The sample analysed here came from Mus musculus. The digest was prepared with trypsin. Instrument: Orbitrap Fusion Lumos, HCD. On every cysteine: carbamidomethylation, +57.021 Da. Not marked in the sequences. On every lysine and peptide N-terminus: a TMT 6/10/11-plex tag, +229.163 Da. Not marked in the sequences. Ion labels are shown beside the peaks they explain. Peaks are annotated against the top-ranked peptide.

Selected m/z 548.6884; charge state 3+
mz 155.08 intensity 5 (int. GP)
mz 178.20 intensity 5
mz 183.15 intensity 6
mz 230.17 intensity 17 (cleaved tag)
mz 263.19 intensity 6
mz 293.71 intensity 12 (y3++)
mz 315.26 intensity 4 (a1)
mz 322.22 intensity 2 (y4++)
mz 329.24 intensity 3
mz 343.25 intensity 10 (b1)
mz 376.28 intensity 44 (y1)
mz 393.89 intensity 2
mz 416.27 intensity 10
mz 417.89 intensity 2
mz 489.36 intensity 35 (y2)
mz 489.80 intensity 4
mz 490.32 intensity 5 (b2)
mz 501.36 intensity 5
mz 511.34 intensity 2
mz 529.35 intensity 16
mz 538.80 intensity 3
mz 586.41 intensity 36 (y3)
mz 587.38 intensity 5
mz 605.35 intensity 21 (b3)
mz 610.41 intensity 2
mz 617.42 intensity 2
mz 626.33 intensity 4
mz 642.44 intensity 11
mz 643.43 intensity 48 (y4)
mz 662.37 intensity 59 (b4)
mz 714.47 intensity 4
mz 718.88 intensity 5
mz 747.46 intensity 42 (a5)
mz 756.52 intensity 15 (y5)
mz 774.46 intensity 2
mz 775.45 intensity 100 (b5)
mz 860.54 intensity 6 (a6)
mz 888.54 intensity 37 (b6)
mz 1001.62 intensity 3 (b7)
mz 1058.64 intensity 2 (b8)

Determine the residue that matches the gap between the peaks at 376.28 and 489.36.
The distance between the peaks is 113.08, which fits the residue mass of leucine or isoleucine (L/I), 113.08.

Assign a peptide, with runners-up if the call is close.
  LFDGLILGPLK (confidence 0.99)

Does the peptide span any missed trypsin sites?
None present.